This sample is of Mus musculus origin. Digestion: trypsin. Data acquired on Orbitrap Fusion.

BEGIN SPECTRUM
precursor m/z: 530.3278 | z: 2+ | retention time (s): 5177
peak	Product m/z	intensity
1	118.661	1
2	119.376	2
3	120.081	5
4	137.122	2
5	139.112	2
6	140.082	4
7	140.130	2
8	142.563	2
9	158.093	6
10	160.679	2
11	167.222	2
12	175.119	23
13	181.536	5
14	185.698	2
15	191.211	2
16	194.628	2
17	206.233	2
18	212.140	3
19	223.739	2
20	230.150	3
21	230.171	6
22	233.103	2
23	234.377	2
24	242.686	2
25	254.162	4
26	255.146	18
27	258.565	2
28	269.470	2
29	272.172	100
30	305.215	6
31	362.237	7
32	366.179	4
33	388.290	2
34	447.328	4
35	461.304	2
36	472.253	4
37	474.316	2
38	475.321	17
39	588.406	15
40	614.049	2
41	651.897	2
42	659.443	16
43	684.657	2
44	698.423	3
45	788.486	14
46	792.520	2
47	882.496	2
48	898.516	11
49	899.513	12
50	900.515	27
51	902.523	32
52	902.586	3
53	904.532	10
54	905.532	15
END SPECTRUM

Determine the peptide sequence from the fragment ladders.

Precursor m/z = 530.3278, charge = 2+, neutral mass = 1058.641 Da.

Stepping through the y ions from the C-terminus, beginning from water plus a proton (19.018):
y1 175.119: +156.101 = R
y2 272.172: +97.053 = P
y4 472.253: +200.081 = tentatively A + E, or C + P, order unknown
y6 698.423: +226.170 = maybe L/I + L/I
From the last y ion to the whole peptide (MH+): 361.23 = G with the terminal +304.21

Start at 1.007 (a proton) and follow the b series from the N-terminus:
b1 362.237: +361.230 = G with the terminal +304.21
b2 475.321: +113.084 = L/I
b3 588.406: +113.085 = L/I
b4 659.443: +71.037 = A
b5 788.486: +129.043 = E
From the end of the b ladder to the whole peptide (MH+, less water): 253.15 = tentatively P + R, order unknown

Result: (tmtpro)-GLLAEPR, 1058.641 Da (calculated). The steps do not tell L from I, so the letters chosen there are not shown by the ladders.

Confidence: 0.95
Ion assignments:
- y1-NH3+, 158.093
- y1+, 175.119
- y2-H2O+, 254.162
- y2-NH3+, 255.146
- y2+, 272.172
- cleaved tag, 305.215
- b1+, 362.237
- a2+, 447.328
- y4+, 472.253
- b2+, 475.321
- b3+, 588.406
- b4+, 659.443
- y6+, 698.423
- b5+, 788.486